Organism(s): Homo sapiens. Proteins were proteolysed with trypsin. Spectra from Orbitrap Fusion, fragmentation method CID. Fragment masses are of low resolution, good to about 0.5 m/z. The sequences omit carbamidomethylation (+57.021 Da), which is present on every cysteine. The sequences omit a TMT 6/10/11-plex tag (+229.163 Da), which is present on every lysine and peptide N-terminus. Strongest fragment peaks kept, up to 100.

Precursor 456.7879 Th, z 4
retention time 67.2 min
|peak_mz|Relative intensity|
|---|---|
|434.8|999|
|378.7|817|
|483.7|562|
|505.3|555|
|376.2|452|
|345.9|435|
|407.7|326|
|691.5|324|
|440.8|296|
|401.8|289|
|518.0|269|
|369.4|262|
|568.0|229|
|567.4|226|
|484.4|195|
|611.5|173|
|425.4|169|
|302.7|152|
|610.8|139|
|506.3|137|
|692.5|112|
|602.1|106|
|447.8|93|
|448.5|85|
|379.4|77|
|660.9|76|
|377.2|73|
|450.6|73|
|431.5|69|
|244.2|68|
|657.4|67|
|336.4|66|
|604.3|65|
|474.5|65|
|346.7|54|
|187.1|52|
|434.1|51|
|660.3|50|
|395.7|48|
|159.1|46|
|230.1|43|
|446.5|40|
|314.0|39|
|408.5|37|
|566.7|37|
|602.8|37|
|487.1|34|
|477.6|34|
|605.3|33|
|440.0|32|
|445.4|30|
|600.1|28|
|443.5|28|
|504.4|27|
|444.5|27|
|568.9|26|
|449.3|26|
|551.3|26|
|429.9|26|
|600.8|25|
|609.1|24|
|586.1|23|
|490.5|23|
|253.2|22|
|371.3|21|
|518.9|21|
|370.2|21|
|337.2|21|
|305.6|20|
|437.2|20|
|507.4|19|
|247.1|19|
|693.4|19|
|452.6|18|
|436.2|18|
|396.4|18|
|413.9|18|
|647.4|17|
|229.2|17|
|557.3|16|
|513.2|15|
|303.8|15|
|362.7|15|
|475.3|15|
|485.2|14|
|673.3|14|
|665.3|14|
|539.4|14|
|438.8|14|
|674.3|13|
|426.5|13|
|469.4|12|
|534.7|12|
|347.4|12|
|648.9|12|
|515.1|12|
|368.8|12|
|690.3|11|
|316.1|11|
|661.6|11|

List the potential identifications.
HKPNVVSVEK, probability 0.99

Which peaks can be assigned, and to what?
  302.7 y3++
  345.9 b5+++
  376.2 y1+
  377.2 y1+ isotope
  378.7 b6+++
  407.7 b7+++
  440.8 b8+++
  483.7 b9+++
  505.3 y2+
  506.3 y2+ isotope
  518.0 b5++
  567.4 b6++
  602.1 b7-H2O++
  604.3 y3+
  605.3 y3+ isotope
  610.8 b7++
  691.5 y4+
  692.5 y4+ isotope

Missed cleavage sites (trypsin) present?
None present.

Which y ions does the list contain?
y1, y2, y3 and y4.

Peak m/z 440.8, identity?
The ion at m/z 440.8 is b8+++, corresponding to the first 8 residues (HKPNVVSV), charge 3+.